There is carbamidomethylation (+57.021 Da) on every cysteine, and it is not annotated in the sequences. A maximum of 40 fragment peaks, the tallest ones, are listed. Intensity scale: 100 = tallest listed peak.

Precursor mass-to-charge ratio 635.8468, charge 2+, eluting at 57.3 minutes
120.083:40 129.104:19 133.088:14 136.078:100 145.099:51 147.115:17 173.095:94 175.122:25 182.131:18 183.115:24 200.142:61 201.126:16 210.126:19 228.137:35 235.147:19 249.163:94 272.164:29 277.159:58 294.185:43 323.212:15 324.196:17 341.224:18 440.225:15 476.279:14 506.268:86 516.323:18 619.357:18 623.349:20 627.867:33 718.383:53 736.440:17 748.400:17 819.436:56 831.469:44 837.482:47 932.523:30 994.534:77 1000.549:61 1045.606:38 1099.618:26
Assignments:
ion	m/z
y1	175.122
y4	516.323
y6	718.383
y7	831.469
y8	994.534
b2	277.159
b3	440.225
a2	249.163
imm. Y	136.078
Sequence: LYYLSDLIDR
ID confidence: firm, 99%
Formula: C59H91N13O18
Calculated mass: 1269.6605 Da
Precursor mass error: +14.6 ppm
Explained intensity: 32%
Bond coverage: 5 of 9
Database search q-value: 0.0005
Neutral mass: 1269.679 Da

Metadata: Sample conditions: material: bacterial cells; medium: meat simulation medium; time: exponential growth phase. Peptides were produced with trypsin as the protease. Measured on Q Exactive HF-X (HCD).